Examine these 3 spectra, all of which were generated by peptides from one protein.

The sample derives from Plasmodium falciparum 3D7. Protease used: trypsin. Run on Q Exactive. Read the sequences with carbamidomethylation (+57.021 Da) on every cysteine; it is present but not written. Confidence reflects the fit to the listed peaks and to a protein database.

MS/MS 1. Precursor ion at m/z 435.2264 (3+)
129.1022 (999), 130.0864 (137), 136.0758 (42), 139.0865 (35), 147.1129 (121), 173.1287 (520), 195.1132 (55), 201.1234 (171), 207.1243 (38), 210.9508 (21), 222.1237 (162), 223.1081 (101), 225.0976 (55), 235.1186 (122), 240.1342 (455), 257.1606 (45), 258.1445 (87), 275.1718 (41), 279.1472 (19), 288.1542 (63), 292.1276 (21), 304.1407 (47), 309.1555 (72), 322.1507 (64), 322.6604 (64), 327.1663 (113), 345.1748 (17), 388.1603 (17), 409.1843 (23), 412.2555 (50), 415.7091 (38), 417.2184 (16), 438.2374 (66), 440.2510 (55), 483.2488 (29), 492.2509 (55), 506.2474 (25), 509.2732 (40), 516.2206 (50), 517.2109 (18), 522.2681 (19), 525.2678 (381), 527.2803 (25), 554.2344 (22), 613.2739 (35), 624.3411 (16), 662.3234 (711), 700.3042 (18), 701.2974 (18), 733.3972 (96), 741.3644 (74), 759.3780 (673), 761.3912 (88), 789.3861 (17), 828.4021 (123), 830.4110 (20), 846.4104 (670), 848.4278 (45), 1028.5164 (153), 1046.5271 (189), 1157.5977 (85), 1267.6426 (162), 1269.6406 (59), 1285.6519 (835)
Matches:
1. EKSISPHSYQK	99%
Matched peaks:
147.1129	y1
275.1718	y2
438.2374	y3
525.2678	y4
662.3234	y5
759.3780	y6
846.4104	y7
1046.5271	y9
258.1445	b2
345.1748	b3
129.1022	y1-H2O
130.0864	y1-NH3
257.1606	y2-H2O
322.6604	y5-H2O++
741.3644	y6-H2O
828.4021	y7-H2O
1028.5164	y9-H2O
1157.5977	y10-NH3
240.1342	b2-H2O
327.1663	b3-H2O
440.2510	b4-H2O
527.2803	b5-H2O
624.3411	b6-H2O
761.3912	b7-H2O
848.4278	b8-H2O
506.2474	b9-H2O++
173.1287	internal SI-CO
201.1234	internal SI
207.1243	internal PH-CO
225.0976	internal HS
235.1186	internal PH
288.1542	internal SIS
292.1276	internal YQ
304.1407	internal SPH-H2O
322.1507	internal SPH
388.1603	internal HSY
409.1843	internal SPHS
516.2206	internal HSYQ
613.2739	internal PHSYQ
136.0758	Y immonium

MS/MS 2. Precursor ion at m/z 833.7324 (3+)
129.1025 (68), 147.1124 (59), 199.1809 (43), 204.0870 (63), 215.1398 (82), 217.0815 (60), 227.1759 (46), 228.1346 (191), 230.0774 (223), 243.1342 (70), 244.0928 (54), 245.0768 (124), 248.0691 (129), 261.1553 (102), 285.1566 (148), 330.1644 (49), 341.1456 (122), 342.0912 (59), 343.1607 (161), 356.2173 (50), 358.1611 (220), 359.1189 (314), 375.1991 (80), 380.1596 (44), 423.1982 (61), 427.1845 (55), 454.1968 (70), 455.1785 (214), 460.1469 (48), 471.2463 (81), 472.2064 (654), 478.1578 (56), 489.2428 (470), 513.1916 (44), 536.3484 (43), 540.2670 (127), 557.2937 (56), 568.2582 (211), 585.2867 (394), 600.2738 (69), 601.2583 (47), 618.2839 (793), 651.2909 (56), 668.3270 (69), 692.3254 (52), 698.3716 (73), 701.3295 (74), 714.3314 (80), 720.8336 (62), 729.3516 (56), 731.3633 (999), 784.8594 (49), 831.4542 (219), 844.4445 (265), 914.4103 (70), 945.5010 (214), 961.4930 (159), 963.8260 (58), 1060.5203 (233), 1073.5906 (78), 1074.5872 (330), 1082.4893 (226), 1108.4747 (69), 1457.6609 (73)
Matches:
1. INDELLTDQGPNEDTLLENNNK	99%
Matched peaks:
147.1124	y1
261.1553	y2
375.1991	y3
489.2428	y4
618.2839	y5
731.3633	y6
844.4445	y7
945.5010	y8
1060.5203	y9
729.3516	y13++
228.1346	b2
343.1607	b3
472.2064	b4
585.2867	b5
698.3716	b6
129.1025	y1-H2O
600.2738	y5-H2O
601.2583	y5-NH3
714.3314	y6-NH3
692.3254	y12-NH3++
720.8336	y13-NH3++
784.8594	y14-NH3++
454.1968	b4-H2O
455.1785	b4-NH3
568.2582	b5-NH3
1082.4893	b10-NH3
557.2937	a5
199.1809	internal LL-CO
215.1398	internal LT
217.0815	internal TD
227.1759	internal LL
230.0774	internal ND
243.1342	internal EL
244.0928	internal DQ
245.0768	internal DE
330.1644	internal LTD
341.1456	internal PNE
356.2173	internal ELL
358.1611	internal DEL
359.1189	internal NDE
471.2463	internal DELL

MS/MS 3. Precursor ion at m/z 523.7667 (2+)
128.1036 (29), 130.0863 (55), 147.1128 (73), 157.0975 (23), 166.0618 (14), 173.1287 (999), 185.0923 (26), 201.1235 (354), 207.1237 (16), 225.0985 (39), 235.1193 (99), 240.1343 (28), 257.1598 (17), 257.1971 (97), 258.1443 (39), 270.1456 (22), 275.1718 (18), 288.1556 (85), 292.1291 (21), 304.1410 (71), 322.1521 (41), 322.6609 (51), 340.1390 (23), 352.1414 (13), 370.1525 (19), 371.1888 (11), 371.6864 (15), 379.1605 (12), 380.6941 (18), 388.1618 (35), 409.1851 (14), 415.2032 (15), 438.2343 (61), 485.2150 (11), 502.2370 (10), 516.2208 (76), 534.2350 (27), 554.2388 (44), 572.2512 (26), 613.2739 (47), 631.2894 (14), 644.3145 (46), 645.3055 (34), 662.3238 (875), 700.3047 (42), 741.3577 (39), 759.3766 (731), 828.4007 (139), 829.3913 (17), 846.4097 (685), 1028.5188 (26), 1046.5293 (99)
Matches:
1. SISPHSYQK	99%
Matched peaks:
147.1128	y1
275.1718	y2
438.2343	y3
662.3238	y5
759.3766	y6
846.4097	y7
201.1235	b2
288.1556	b3
130.0863	y1-NH3
257.1598	y2-H2O
258.1443	y2-NH3
644.3145	y5-H2O
645.3055	y5-NH3
322.6609	y5-H2O++
371.1888	y6-H2O++
828.4007	y7-H2O
829.3913	y7-NH3
270.1456	b3-H2O
173.1287	a2
1046.5293	p
157.0975	internal SP-CO
185.0923	internal SP
207.1237	internal PH-CO
225.0985	internal HS
235.1193	internal PH
292.1291	internal YQ
304.1410	internal SPH-H2O
322.1521	internal SPH
370.1525	internal HSY-H2O
379.1605	internal SYQ
388.1618	internal HSY
409.1851	internal SPHS
485.2150	internal PHSY
516.2208	internal HSYQ
613.2739	internal PHSYQ

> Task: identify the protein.
Rhoptry-associated membrane antigen (PF3D7_0707300, C0H4M0).

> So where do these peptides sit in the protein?
INDELLTDQGPNEDTLLENNNK (735-756), EKSISPHSYQK (769-779), SISPHSYQK (771-779).

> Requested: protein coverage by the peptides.
Covered residues: 33/861 (4%).